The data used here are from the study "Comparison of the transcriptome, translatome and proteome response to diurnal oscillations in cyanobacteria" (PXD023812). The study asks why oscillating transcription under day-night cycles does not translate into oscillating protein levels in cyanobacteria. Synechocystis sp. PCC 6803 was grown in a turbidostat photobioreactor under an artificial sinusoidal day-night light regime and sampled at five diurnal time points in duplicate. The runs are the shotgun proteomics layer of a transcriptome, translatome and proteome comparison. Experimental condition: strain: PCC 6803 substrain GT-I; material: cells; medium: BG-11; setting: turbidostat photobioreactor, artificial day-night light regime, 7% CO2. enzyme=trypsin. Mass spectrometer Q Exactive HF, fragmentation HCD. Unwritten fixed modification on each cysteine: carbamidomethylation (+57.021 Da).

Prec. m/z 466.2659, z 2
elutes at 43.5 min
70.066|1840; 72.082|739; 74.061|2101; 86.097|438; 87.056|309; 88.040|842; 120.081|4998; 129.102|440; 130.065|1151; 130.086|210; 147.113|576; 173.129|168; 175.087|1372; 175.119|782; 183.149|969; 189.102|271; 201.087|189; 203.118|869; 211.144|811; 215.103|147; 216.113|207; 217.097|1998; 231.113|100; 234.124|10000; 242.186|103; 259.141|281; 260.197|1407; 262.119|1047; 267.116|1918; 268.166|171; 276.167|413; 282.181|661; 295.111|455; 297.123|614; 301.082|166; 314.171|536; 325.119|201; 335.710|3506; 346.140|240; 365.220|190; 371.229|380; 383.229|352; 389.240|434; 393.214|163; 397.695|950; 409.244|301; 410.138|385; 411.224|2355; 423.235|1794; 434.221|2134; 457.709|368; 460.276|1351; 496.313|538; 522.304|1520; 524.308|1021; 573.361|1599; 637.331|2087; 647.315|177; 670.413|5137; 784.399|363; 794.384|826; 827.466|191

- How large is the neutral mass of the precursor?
  M = (m/z − 1.00728) × 2 = 930.517 Da.

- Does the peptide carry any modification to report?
  No, nothing to report.

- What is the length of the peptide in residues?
  Residue count: 8.

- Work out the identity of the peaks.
  * 147.113 = y(1)
* 260.197 = y(2)
* 389.240 = y(3)
* 460.276 = y(4)
* 573.361 = y(5)
* 670.413 = y(6)
* 335.710 = y(6)^2+
* 409.244 = y(7)^2+
* 262.119 = b(2)
* 129.102 = y(1)-H2O
* 130.086 = y(1)-NH3
* 242.186 = y(2)-H2O
* 371.229 = y(3)-H2O
* 87.056 = a(1)
* 234.124 = a(2)
* 183.149 = internal PL-CO
* 201.087 = internal AE
* 211.144 = internal PL
* 282.181 = internal PLA
* 314.171 = internal LAE
* 411.224 = internal PLAE
* 524.308 = internal PLAEL
* 70.066 = immonium P
* 86.097 = immonium L/I
* 120.081 = immonium F

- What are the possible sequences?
  1. NFPLAELK [0.99]
Looks chimeric with: M(+15.99)FDVFTR, charge 2, m/z 466.22; its peaks: y(1) 175.119, y(2) 276.167, b(2) 295.111, b(3) 410.138, y(3) 423.235, y(4) 522.304, y(5) 637.331, y(6) 784.399